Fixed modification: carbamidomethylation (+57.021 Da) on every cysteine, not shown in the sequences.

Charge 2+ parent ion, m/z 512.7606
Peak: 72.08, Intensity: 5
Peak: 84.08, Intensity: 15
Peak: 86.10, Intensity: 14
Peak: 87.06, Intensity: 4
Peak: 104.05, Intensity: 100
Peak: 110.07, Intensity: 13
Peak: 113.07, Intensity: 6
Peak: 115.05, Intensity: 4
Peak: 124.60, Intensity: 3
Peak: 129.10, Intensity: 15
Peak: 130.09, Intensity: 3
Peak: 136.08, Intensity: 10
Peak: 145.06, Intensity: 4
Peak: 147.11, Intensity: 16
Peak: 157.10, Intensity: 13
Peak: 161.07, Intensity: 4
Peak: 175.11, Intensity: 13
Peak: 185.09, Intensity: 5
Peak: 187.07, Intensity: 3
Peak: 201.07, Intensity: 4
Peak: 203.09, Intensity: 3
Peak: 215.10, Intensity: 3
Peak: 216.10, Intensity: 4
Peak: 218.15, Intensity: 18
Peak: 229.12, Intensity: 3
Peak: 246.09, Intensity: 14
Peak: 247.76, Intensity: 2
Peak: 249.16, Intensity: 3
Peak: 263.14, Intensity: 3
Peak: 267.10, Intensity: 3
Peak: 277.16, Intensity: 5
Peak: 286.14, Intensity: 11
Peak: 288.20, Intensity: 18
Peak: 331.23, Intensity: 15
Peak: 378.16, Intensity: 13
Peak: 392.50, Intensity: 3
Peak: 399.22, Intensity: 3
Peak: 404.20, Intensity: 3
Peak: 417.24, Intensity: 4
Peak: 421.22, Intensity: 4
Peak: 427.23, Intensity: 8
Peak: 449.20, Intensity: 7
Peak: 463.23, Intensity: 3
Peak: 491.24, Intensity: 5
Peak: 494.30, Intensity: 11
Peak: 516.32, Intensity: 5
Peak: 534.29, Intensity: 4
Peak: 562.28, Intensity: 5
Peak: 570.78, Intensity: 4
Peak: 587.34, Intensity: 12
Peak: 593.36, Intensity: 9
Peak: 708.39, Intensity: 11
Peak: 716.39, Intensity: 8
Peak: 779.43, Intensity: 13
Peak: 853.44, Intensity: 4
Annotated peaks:
mz,ion
147.11,y1
218.15,y2
331.23,y3
494.30,y4
593.36,y5
708.39,y6
779.43,y7
115.05,b2
246.09,b3
129.10,y1-18
130.09,y1-17
87.06,a2
187.07,int(AD)
203.09,int(MA)
215.10,int(DV)
249.16,int(YL-28)
277.16,int(YL)
286.14,int(ADV)
378.16,int(DVY)
449.20,int(ADVY)
72.08,imm V
84.08,imm K-17
86.10,imm L/I
104.05,imm M
136.08,imm Y
Interpretation: GGMADVYLAK [confident]
PTMs: none
Molecular formula: C45H73N11O14S
Calculated mass: 1023.5059 Da
Error: +0.7 ppm
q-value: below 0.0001
Protein match: Serine/threonine-protein kinase StkP (stkP, Q97PA9)
Protein positions: 21-30
Taxon: Streptococcus pneumoniae
Precursor neutral mass: 1023.507 Da
Residues the ladder does not order: none

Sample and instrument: The sample analysed here came from Streptococcus pneumoniae TIGR4. Digested with trypsin. Instrument | Q Exactive HF.